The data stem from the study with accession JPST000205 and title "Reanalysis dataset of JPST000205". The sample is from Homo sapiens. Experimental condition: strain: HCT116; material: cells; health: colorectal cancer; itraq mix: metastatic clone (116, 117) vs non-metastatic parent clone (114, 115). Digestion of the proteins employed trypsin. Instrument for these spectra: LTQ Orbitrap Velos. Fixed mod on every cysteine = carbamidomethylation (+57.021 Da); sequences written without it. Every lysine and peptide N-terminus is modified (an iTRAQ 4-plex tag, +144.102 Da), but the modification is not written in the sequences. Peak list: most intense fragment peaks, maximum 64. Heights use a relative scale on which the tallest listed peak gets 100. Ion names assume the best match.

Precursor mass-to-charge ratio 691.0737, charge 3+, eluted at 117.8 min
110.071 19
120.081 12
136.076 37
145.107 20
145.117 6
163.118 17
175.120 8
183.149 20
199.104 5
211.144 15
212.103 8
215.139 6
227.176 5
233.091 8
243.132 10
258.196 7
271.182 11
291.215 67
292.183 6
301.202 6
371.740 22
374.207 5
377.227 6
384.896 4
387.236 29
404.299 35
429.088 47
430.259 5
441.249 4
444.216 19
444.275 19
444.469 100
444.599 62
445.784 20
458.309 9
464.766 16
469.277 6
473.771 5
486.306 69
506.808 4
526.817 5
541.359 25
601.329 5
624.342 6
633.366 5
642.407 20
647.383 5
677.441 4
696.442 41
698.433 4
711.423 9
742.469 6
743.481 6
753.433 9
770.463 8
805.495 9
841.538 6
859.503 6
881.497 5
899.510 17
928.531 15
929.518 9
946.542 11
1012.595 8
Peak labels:
291.22 y1 +K
404.30 y2 +L
541.36 y3 +H
271.18 y3^2
642.41 y4 +T
770.46 y5 +Q
899.51 y6 +E
1012.60 y7 +L
506.81 y7^2
258.20 b1 +I
387.24 b2 +E
486.31 b3 +V
696.44 b5 +PL
859.50 b6 +Y
946.54 b7 +S
753.43 y5-NH3
377.23 y5-NH3^2
881.50 y6-H2O
441.25 y6-H2O^2
928.53 b7-H2O
458.31 a3
183.15 internal PL-CO
211.14 internal PL
215.14 internal LE-CO
227.18 internal LL
243.13 internal LE
374.21 internal PLY
110.07 imm H
136.08 imm Y
Assignment: IEVPLYSLLEQTHLK 99%
Modifications: only the fixed ones; Elemental formula: C91[13C]6H159N21[15N]2O26; Calculated mass: 2070.1969 Da; Mass error: +1.2 ppm; Bonds covered: 13 of 14; Measured neutral mass: 2070.199 Da